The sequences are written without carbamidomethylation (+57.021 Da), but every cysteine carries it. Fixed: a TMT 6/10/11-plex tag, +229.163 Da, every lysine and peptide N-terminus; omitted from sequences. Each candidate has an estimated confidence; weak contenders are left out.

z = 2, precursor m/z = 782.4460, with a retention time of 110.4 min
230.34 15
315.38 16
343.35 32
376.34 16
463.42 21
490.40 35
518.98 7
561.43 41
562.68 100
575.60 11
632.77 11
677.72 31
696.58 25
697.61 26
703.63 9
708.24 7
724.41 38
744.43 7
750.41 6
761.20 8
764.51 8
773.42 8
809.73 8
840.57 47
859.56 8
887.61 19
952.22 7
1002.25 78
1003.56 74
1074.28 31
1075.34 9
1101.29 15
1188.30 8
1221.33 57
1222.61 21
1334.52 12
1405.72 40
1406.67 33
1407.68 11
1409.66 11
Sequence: IFAYYDVSK
Certainty: very high
Runners-up: -
Modifications: only the fixed ones | Elemental formula: C70[13C]8H116N12[15N]2O19 | Mass error: +1.5 ppm | Explained intensity: 53% | From protein: Secretagogin (SCGN, O76038) | Measured neutral mass: 1562.877 Da | Stretches of unproven order: none
Annotation: 562.68 is y3+ | 1003.56 is y6+ | 840.57 is y5+ | 561.43 is b3+ | 724.41 is b4+ | 490.40 is b2+ | 343.35 is b1+ | 677.72 is y4+ | 696.58 is a4+ | 463.42 is y2+ | 887.61 is b5+ | 376.34 is y1+ | 315.38 is a1+ | 773.42 is prec-H2O++ | 859.56 is a5+

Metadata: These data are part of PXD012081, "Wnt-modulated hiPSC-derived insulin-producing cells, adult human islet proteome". Taxonomy: Homo sapiens. Conditions of this sample: run type: fraction series; material: hiPSC-derived pancreatic endocrine cells and adult pancreatic islets (mixed in TMT pool); extract: basic pH reversed-phase peptide fraction. Digested with trypsin. Spectra were acquired by CID fragmentation; the instrument was Orbitrap Fusion. Expect fragment mass errors of up to 0.5 m/z.